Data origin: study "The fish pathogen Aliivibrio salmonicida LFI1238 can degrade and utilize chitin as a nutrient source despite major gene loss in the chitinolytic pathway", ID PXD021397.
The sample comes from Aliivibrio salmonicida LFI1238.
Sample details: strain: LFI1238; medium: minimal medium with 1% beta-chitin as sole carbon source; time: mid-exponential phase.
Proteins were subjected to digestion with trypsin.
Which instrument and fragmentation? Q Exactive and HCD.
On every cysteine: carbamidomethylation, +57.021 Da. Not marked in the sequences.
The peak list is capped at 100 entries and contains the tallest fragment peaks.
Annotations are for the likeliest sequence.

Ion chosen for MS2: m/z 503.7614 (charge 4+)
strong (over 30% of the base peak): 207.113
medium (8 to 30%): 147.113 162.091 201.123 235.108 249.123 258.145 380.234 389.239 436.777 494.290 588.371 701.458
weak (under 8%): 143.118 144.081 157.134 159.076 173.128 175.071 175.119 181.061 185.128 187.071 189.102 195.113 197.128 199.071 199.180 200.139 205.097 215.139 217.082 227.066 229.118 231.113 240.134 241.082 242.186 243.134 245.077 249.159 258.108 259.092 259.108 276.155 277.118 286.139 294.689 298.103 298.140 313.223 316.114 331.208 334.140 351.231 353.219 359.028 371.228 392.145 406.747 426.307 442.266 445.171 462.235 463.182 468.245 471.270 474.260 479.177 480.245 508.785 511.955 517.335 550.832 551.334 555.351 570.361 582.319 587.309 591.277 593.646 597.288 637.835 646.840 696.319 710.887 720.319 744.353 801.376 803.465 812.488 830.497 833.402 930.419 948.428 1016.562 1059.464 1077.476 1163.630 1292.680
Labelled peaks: y1 +K = 147.113, y2 +E = 276.155, y3 +L = 389.239, y4 +K = 517.335, y5 +A = 588.371, y5++ = 294.689, y6 +I = 701.458, y6++ = 351.231, y7 +E = 830.497, y9 +GE = 1016.562, y9++ = 508.785, y10 +F = 1163.630, y10++ = 582.319, y11 +E = 1292.680, y11++ = 646.840, y12++ +K = 710.887, y12+++ = 474.260, y13+++ +I = 511.955, b2 +SF = 235.108, b4 +ED = 479.177, y2-H2O = 258.145, y3-H2O = 371.228, y5-H2O = 570.361, y7-H2O = 812.488, y7-H2O++ = 406.747, y8-H2O++ = 471.270, y11-H2O++ = 637.835, a2 = 207.113, IA-CO internal = 157.134, GE-CO internal = 159.076, IA internal = 185.128, GE internal = 187.071, AK internal = 200.139, DI-CO internal = 201.123, FG internal = 205.097, EI-CO internal = 215.139, ED-CO internal = 217.082, ED-H2O internal = 227.066, DI internal = 229.118, EE-H2O internal = 241.082, IK internal = 242.186, EI internal = 243.134, ED internal = 245.077, FE-CO internal = 249.123, EE internal = 259.092, FE-H2O internal = 259.108, FE internal = 277.118, GEE-H2O internal = 298.103, IAK internal = 313.223, GEE internal = 316.114, EFG internal = 334.140, FED internal = 392.145, IAKL internal = 426.307, EIAK internal = 442.266, KEFG internal = 462.235, EFGE internal = 463.182
Call: SFEDIKEFGEEIAKLEK
Probability: 0.99
Modified residues: none
Formula: C91H142N20O31
Monoisotopic mass: 2011.0150 Da
Mass error: +0.7 ppm
Intensity explained: 70%
Source protein: Transcriptional repressor NrdR (nrdR, B6EI95)
Order taken from the database: S1-F2, E3-D4, G9-E10